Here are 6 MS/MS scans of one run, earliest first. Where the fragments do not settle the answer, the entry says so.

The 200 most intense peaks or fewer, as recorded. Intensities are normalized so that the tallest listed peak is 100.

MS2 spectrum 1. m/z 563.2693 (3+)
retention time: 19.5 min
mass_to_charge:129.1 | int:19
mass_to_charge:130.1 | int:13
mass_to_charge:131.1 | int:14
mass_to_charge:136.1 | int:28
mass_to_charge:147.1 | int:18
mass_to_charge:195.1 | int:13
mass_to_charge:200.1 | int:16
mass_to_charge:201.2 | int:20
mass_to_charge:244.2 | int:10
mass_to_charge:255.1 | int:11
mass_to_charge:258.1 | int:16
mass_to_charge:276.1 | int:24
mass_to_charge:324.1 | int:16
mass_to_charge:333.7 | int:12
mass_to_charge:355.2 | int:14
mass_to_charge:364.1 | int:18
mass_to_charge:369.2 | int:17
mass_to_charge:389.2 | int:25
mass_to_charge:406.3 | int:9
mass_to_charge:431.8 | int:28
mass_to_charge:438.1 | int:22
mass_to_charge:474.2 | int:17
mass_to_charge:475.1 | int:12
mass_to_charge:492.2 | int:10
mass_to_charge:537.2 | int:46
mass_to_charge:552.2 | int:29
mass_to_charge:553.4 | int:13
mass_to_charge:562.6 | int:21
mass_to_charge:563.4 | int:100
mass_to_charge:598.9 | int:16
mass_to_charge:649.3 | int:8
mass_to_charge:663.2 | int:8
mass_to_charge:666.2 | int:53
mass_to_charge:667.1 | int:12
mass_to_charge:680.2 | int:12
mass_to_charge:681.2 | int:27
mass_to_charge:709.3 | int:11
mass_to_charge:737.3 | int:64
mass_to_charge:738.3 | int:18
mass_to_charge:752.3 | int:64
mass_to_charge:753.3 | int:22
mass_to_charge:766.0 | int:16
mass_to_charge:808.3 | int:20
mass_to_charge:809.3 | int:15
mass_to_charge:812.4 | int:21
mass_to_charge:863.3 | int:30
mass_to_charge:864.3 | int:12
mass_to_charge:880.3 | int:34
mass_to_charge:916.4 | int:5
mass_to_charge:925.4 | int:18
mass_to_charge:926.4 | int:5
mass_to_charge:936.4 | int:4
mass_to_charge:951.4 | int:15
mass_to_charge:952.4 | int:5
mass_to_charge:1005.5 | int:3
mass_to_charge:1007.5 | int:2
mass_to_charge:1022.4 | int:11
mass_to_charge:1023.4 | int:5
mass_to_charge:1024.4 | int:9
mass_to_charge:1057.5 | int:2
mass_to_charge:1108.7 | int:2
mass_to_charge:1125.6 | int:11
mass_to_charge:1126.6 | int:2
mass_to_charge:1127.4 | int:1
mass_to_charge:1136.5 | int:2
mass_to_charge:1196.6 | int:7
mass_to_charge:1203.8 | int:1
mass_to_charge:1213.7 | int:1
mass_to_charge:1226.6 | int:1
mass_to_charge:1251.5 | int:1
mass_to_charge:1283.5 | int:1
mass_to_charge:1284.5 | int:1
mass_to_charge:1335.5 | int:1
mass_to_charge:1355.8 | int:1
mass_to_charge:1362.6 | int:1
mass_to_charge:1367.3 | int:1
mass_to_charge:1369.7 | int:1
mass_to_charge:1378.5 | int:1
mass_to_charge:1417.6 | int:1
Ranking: not identified

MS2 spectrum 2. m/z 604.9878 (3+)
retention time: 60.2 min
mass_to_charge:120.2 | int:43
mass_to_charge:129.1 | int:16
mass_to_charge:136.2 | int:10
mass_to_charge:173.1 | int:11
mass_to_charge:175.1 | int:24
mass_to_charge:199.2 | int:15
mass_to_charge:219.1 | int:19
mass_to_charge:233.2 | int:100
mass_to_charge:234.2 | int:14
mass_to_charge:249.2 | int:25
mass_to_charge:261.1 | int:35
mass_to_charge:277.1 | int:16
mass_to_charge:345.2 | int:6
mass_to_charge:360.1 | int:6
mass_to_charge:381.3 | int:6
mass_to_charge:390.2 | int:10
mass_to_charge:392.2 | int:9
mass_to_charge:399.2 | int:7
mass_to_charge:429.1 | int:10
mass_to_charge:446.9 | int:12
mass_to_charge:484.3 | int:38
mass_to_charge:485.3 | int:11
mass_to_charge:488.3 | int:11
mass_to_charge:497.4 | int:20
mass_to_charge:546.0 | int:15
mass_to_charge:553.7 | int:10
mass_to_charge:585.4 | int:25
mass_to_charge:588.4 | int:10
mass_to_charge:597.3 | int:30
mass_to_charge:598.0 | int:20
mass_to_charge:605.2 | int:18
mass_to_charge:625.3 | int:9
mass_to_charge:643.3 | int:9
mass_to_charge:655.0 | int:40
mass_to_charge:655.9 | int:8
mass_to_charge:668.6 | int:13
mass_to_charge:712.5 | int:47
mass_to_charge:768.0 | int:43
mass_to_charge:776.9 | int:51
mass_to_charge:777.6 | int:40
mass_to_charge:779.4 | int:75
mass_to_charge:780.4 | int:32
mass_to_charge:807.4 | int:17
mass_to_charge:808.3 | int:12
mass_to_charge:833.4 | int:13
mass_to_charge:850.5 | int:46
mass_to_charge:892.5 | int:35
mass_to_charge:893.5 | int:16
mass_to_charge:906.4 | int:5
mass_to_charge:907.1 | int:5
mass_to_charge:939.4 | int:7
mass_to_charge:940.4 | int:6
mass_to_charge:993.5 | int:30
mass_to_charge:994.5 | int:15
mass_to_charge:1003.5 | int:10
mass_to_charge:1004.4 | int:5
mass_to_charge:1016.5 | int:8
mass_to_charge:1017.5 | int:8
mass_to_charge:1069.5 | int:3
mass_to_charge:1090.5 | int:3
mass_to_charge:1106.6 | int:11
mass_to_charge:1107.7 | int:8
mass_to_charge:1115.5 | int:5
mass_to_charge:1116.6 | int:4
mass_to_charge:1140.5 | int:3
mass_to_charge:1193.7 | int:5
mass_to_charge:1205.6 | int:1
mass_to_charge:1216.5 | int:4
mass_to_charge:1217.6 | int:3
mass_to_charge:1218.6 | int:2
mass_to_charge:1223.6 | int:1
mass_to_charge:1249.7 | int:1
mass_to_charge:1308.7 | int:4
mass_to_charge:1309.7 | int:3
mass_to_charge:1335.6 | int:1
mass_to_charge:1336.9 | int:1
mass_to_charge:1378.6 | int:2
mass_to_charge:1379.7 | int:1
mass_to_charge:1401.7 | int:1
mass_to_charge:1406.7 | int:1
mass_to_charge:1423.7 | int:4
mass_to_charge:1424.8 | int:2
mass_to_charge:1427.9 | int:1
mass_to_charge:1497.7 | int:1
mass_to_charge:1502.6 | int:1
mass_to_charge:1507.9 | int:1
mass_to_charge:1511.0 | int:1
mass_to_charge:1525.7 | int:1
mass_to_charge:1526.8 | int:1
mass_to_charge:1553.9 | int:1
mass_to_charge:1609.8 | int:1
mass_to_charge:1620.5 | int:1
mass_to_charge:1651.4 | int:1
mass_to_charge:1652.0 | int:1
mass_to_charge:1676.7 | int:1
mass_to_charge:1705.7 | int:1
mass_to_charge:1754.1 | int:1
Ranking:
1) IFEDN[Deamidated]SLTIGHTPLVR	good, 90%
Modifications: deamidation on N5
Ion assignments:
  120.2 F immonium
  175.1 y1
  233.2 a2
  261.1 b2
  390.2 b3 or y7++
  446.9 y8++
  484.3 y4
  485.3 y4 isotope
  488.3 y9-H2O++
  497.4 y9++
  553.7 y10++
  585.4 y5
  588.4 y11-H2O++
  597.3 y11++
  655.0 y12++
  712.5 y13++
  768.0 y14-H2O++
  776.9 y14++
  779.4 y7
  780.4 y7 isotope
  850.5 y15++
  892.5 y8
  893.5 y8 isotope
  993.5 y9
  994.5 y9 isotope
  1016.5 b9-H2O
  1106.6 y10
  1107.7 y10 isotope
  1193.7 y11
  1308.7 y12
  1309.7 y12 isotope
  1423.7 y13
  1424.8 y13 isotope

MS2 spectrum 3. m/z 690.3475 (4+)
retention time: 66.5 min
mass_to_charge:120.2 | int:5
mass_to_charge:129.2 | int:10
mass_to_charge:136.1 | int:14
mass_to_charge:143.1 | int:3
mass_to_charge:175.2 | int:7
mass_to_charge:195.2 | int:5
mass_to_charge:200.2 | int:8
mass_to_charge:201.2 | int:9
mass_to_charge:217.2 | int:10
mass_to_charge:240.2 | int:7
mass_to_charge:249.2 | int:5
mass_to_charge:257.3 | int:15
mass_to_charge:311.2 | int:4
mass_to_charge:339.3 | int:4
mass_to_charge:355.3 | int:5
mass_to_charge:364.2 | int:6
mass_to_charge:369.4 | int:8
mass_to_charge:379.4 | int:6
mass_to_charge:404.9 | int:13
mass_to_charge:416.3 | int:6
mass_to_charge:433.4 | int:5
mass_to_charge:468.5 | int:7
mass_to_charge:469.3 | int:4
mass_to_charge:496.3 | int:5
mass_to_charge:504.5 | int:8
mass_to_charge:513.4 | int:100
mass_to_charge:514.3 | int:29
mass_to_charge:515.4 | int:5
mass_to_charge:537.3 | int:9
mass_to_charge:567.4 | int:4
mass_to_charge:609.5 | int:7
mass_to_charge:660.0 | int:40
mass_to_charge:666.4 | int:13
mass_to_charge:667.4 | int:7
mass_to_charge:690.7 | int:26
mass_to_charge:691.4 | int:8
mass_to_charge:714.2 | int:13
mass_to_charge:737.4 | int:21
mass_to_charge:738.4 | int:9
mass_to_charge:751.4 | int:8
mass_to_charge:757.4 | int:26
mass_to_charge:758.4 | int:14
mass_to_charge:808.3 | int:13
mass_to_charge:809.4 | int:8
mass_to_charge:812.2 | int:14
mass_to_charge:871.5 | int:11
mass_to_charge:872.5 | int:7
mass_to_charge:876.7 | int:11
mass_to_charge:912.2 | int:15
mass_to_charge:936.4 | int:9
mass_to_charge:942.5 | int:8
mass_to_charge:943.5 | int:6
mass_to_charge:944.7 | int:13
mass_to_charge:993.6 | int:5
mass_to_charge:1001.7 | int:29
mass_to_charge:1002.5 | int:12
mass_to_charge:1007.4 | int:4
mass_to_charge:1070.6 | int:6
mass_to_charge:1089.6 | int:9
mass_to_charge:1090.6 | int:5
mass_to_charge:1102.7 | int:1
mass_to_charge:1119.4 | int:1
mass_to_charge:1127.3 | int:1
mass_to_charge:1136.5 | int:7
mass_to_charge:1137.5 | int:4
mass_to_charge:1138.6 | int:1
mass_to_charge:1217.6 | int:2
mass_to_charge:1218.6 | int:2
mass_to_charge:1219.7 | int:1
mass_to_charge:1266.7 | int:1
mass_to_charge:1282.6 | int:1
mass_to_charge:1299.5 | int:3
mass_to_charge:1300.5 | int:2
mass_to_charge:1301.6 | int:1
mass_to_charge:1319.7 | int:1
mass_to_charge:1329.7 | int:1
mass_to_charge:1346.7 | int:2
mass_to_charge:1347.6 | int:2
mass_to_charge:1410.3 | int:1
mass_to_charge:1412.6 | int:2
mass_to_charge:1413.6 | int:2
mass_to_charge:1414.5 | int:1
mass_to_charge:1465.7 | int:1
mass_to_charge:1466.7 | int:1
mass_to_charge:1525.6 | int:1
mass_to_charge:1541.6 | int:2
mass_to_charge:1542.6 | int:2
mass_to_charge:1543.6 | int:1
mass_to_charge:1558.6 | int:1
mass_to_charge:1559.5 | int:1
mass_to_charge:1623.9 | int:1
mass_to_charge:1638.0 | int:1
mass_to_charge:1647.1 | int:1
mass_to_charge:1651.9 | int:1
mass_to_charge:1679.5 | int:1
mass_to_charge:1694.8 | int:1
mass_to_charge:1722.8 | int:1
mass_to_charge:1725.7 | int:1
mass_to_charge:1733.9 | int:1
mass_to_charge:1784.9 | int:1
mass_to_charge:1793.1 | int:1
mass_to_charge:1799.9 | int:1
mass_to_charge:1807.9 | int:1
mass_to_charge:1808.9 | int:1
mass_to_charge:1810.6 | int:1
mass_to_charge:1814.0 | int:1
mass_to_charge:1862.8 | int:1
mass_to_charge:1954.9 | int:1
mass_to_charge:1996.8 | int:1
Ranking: unassigned

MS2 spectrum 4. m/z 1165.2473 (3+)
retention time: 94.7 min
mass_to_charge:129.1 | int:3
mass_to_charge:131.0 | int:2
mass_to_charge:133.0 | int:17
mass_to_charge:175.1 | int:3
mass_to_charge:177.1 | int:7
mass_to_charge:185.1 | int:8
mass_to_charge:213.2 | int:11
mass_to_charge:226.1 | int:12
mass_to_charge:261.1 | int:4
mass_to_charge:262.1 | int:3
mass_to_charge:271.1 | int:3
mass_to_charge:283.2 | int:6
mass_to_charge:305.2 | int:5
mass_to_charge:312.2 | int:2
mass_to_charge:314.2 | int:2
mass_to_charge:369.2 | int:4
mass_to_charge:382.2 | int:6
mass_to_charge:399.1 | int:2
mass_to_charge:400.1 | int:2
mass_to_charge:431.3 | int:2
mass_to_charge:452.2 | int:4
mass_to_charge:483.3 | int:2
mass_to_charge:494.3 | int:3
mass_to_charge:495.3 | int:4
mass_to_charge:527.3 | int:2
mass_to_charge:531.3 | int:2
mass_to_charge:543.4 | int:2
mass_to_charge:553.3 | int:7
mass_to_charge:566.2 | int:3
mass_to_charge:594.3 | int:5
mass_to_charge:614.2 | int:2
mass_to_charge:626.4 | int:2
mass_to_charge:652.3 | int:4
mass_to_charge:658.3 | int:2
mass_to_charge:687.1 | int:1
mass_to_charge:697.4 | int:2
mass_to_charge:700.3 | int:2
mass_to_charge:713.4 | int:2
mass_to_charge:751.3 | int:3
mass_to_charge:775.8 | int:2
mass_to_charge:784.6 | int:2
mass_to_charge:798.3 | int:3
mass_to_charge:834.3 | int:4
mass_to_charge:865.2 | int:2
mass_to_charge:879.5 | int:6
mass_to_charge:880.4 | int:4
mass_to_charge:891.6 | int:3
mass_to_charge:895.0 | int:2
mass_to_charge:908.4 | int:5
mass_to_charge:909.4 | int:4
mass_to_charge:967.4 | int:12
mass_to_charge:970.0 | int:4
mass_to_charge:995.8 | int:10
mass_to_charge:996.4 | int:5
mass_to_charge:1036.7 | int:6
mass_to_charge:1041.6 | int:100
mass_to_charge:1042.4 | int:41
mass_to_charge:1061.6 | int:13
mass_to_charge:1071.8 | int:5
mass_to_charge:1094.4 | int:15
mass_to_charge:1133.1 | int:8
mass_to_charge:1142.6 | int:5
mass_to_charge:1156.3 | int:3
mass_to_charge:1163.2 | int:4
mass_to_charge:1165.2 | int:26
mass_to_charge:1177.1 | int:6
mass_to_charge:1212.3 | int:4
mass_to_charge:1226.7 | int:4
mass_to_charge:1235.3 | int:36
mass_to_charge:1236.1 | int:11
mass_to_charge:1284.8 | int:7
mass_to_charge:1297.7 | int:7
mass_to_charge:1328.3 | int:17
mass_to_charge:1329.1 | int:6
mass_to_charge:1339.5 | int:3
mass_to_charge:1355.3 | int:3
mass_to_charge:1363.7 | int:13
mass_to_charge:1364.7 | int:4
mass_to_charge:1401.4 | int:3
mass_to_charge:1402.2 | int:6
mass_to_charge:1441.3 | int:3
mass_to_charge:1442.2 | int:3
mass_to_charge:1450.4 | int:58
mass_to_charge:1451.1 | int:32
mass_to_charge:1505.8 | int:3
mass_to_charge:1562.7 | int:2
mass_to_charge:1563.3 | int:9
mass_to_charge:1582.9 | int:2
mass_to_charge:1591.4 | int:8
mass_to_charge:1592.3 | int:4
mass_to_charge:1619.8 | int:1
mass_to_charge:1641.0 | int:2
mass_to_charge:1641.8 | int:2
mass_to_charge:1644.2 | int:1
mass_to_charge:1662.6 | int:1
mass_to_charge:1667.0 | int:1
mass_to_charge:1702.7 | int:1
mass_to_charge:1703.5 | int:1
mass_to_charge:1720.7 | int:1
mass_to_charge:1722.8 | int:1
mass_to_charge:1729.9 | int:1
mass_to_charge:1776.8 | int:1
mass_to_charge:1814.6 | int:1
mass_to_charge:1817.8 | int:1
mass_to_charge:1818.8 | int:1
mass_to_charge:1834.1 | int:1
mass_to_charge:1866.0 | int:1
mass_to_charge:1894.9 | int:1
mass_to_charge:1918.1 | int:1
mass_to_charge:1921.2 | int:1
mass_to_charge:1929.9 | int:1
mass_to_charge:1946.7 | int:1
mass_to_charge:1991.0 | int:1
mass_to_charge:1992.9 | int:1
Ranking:
1) IVVGPQPFSVGEEYPWLAERDEDGAVVTFTGK via the M+1 peak	fair, 75%
Ion assignments:
  129.1 y1-H2O
  185.1 a2
  213.2 b2
  305.2 y3
  312.2 b3
  369.2 b4
  452.2 y4
  553.3 y5
  594.3 b6
  652.3 y6
  751.3 y7
  879.5 y9
  880.4 y9 isotope
  908.4 b9-NH3
  967.4 y26+++
  995.8 y18++
  1061.6 y29+++
  1094.4 y30+++
  1133.1 y20-H2O++
  1235.3 y22++
  1284.8 y23++
  1328.3 y24++
  1339.5 b13
  1450.4 y26++
  1562.7 y28++
  1591.4 y29++
  1641.0 y30++
  1991.0 y18

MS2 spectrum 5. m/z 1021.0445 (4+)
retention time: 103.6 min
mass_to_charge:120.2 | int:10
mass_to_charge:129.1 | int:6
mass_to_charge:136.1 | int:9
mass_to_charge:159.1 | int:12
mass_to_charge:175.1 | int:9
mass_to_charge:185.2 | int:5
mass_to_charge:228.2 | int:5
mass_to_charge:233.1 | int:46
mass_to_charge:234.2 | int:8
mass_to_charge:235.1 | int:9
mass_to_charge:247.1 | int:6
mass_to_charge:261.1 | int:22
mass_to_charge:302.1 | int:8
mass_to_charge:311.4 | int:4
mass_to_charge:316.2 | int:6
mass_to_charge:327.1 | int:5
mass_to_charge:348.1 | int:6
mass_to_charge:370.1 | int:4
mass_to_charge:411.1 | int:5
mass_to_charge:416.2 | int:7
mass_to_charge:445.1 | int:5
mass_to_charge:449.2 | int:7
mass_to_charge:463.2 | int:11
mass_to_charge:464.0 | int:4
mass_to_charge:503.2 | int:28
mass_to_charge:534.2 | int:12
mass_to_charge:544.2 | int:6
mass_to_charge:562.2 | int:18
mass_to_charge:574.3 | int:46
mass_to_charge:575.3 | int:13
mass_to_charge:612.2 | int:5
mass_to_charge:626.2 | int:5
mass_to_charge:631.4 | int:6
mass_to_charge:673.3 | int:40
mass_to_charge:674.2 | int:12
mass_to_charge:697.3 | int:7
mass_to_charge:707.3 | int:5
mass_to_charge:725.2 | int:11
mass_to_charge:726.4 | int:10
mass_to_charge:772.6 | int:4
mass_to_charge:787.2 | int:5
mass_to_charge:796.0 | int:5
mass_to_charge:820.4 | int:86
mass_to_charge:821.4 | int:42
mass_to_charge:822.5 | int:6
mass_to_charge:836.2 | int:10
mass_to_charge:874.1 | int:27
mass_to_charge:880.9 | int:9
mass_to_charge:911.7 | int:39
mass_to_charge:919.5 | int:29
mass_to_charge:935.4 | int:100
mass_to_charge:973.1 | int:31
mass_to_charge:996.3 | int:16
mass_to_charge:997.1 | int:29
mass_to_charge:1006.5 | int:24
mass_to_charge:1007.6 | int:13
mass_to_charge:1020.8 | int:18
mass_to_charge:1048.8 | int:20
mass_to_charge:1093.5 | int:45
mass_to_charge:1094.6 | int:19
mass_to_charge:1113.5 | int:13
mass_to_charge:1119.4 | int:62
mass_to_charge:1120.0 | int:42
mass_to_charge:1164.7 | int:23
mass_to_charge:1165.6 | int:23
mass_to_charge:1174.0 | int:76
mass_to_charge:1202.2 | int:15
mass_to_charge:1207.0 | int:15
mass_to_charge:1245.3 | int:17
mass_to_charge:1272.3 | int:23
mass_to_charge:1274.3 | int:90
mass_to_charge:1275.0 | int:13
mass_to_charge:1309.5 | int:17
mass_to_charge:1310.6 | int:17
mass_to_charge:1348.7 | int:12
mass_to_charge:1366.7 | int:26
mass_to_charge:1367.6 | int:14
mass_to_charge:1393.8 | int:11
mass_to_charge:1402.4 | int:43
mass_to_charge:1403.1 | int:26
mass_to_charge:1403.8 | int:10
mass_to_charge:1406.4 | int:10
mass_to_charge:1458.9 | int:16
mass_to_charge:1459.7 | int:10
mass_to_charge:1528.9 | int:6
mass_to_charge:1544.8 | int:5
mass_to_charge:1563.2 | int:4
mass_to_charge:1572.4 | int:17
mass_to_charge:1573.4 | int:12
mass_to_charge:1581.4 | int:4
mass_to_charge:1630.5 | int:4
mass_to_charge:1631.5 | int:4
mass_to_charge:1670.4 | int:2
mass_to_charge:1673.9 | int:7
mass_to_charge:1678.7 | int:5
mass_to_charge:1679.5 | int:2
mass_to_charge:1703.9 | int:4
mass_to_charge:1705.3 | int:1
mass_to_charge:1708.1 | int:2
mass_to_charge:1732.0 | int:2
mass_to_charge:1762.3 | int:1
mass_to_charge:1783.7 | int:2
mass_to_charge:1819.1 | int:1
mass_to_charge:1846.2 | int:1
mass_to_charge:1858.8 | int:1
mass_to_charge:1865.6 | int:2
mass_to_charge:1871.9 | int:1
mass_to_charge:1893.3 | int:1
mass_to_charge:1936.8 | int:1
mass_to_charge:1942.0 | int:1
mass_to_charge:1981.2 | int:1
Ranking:
1) FLSDVYPDGFKGHTLTLSERNQLLAIASSVFVASQLR via the M+1 peak	good, 90%
Modifications: none | Species: Mus musculus
Ion assignments:
  136.1 Y immonium
  175.1 y1
  233.1 a2
  261.1 b2
  348.1 b3
  416.2 y3
  445.1 b4-H2O
  463.2 b4
  464.0 b4 isotope
  503.2 y4
  544.2 b5-H2O
  562.2 b5
  574.3 y5
  575.3 y5 isotope
  673.3 y6
  674.2 y6 isotope
  697.3 a6
  707.3 b6-H2O
  725.2 b6
  820.4 y7
  821.4 y7 isotope
  836.2 b22+++
  874.1 b23+++
  911.7 b24+++
  919.5 y8
  935.4 b25+++
  973.1 b26+++
  1006.5 y9
  1007.6 y9 isotope
  1048.8 y29+++ or b29-H2O+++
  1093.5 y10
  1094.6 y10 isotope
  1113.5 a10 or y31-H2O+++
  1119.4 y31+++
  1164.7 y11
  1174.0 y32+++
  1202.2 y22++
  1207.0 y33+++
  1245.3 y34+++ or b22-NH3++
  1274.3 y35+++
  1309.5 b12-NH3 or y24++
  1310.6 b23++
  1348.7 y13
  1366.7 b24++
  1402.4 b25++
  1406.4 y26++
  1458.9 b26++
  1528.9 b28-H2O++
  1572.4 y29++ or b29-H2O++
  1581.4 b29++
  1678.7 y31++

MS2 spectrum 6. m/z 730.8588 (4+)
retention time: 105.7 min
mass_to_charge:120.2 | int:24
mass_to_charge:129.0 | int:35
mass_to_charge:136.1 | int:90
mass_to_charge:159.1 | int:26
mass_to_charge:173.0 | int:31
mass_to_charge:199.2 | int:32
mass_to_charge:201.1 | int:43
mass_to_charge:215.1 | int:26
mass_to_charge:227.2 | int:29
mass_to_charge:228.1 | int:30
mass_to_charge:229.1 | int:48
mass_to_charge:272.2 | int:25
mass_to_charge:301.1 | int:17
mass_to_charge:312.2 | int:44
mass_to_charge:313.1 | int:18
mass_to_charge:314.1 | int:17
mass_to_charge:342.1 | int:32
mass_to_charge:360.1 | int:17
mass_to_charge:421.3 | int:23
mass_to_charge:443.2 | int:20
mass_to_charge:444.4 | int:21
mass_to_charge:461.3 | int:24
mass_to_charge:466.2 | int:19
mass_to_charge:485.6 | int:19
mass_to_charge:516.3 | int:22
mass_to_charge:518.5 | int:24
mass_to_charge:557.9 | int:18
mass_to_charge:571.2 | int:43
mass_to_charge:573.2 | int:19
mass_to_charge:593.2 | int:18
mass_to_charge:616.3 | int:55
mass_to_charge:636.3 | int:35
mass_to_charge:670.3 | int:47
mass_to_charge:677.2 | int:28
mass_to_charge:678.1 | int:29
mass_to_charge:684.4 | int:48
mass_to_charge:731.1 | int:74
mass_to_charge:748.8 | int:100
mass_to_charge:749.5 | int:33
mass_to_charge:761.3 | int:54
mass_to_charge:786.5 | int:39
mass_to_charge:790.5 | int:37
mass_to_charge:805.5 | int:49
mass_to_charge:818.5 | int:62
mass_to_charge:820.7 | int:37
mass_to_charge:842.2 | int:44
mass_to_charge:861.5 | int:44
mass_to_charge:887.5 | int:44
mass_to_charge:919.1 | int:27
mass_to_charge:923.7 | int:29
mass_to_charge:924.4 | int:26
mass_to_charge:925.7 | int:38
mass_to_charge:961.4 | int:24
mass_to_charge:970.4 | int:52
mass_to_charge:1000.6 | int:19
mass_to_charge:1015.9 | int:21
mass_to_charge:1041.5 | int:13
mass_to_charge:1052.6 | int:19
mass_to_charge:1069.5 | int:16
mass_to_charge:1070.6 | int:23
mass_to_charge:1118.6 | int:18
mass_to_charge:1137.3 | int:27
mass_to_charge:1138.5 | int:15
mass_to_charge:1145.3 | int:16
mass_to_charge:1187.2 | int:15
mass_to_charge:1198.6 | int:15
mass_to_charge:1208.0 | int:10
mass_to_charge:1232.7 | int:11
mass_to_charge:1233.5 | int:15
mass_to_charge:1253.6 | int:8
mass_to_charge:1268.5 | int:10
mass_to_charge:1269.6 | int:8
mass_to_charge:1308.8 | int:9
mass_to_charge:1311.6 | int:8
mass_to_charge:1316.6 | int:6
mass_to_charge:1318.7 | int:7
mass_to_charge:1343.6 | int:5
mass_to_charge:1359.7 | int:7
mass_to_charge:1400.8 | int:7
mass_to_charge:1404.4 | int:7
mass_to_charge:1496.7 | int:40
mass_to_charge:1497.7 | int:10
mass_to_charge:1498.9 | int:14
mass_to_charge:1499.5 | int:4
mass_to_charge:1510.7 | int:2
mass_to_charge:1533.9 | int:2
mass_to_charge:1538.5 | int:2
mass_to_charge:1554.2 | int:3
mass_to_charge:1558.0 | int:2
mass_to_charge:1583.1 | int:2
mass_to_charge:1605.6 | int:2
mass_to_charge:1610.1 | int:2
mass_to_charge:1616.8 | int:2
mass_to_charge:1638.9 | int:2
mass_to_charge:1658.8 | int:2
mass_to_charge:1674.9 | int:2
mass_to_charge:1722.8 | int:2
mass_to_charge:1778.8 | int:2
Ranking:
1) DRPMAVN[Deamidated]GQVEILPMMYLALSYDHR	good, 95%
Modifications: deamidation on N7
Ion assignments:
  136.1 Y immonium
  272.2 b2
  312.2 y2
  485.6 b9++
  571.2 b5
  573.2 y4-NH3
  670.3 b6
  677.2 y5
  748.8 y12++
  761.3 b14++
  790.5 y6
  805.5 y13++
  842.2 b8
  861.5 y7
  970.4 b9
  1041.5 a10
  1052.6 b10-NH3
  1069.5 b10
  1137.3 y9
  1138.5 y9 isotope
  1198.6 b11
  1268.5 y10
  1269.6 y10 isotope
  1311.6 b12
  1496.7 y12
  1497.7 y12 isotope
  1722.8 y14

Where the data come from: Proteins were proteolysed with trypsin. Spectra were recorded on Orbitrap Fusion using HCD fragmentation. Low-resolution MS/MS; allow 0.5 m/z on fragment masses.